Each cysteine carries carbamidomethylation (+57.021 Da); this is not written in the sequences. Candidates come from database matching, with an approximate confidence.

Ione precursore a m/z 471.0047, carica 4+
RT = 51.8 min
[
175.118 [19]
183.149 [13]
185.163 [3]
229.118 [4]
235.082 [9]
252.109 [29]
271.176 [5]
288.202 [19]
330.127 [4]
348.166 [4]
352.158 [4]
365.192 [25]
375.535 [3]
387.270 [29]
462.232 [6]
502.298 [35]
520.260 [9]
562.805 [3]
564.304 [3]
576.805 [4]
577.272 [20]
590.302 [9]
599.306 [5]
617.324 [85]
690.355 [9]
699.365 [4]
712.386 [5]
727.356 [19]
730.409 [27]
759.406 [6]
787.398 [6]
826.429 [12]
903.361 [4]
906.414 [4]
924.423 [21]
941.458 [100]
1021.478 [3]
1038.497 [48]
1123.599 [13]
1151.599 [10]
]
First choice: NHLPQHVDPIIDDVIR
Assignment confidence: 0.99
Competing matches: nothing close
Modifications: none; Monoisotopic mass: 1879.9904 Da; Backbone bonds with an ion: 12 of 15; Source protein: Dienelactone hydrolase domain-containing protein (SMACR_09573, A0A8S8Z9P7); Location: 101-116; Observed mass: 1879.990 Da; Stretches of unproven order: N1-H2, P4-Q5, P9-I10
Peak assignments:
175.118 y1
229.118 internal ID
235.082 b2-NH3
252.109 b2
271.176 y2-NH3
288.202 y2
330.127 internal DDV
348.166 b3-NH3
352.158 internal HVD
365.192 b3
387.270 y3
462.232 b8-H2O++
502.298 y4
577.272 internal PQHVD
590.302 b5
617.324 y5
690.355 b12++
699.365 a6
727.356 b6
730.409 y6
826.429 b7
924.423 b8-NH3
941.458 b8
1021.478 b9-NH3
1123.599 a10
1151.599 b10

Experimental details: organism=Sordaria macrospora. Experimental condition: strain: R19027 (wild type); genotype: wild type; genome: PRJNA391581; material: mycelium; time: 7 days; medium: BMM liquid medium; method: trypsin digestion, pH 8. The proteins were cleaved with trypsin.